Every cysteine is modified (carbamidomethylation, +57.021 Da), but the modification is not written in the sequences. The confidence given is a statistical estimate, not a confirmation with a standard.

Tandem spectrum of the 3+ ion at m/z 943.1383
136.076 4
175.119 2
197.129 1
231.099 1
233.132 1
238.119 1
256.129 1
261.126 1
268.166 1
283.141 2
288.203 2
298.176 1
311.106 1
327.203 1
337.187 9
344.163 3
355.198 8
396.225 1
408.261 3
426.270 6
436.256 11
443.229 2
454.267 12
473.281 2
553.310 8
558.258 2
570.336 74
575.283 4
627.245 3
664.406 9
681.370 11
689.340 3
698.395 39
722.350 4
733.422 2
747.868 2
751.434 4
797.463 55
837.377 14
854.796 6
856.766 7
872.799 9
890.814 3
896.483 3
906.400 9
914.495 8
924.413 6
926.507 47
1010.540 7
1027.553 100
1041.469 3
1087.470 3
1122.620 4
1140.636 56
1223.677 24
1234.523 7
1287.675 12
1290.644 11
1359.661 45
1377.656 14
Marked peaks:
mz,ion
175.119,y1+
288.203,y2+
473.281,y4+
570.336,y5+
698.395,y6+
797.463,y7+
926.507,y8+
1027.553,y9+
1140.636,y10+
1287.675,y11+
197.129,b2+
268.166,b3+
355.198,b4+
454.267,b5+
664.406,b7+
751.434,b8+
914.495,b9+
1290.644,b12+
553.310,y5-NH3+
681.370,y6-NH3+
1122.620,y10-H2O+
1223.677,y11-CH4SO+
337.187,b4-H2O+
436.256,b5-H2O+
733.422,b8-H2O+
896.483,b9-H2O+
1010.540,b10-H2O+
1359.661,b13-H2O+
327.203,a4+
426.270,a5+
231.099,int TE
233.132,int M[+15.9949]L-CO
238.119,int PAS-H2O
256.129,int PAS
261.126,int M[+15.9949]L
283.141,int QPG
298.176,int PIS
311.106,int YM[+15.9949]
396.225,int PGQL
575.283,int PISYN
722.350,int PISYNF
136.076,Imm-Y
Possible identities:
1. VPASVPISYNFDSYM[+15.9949]LTEVQPGQLR (0.99)
Modifications: oxidation on M15
Molecular formula: C127H195N31O40S
Theoretical neutral mass: 2826.3898 Da
Protein: cytochrome-c oxidase (cox2b, Q9AU02)
Taxon: Chlamydomonas reinhardtii

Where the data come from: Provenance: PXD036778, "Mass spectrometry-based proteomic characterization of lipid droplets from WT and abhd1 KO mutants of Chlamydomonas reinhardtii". Source species: Chlamydomonas reinhardtii. The sample: material: isolated lipid droplets; treatment: nitrogen starvation; genotype: wild type. The digest was prepared with trypsin. The instrument used was Q Exactive HF.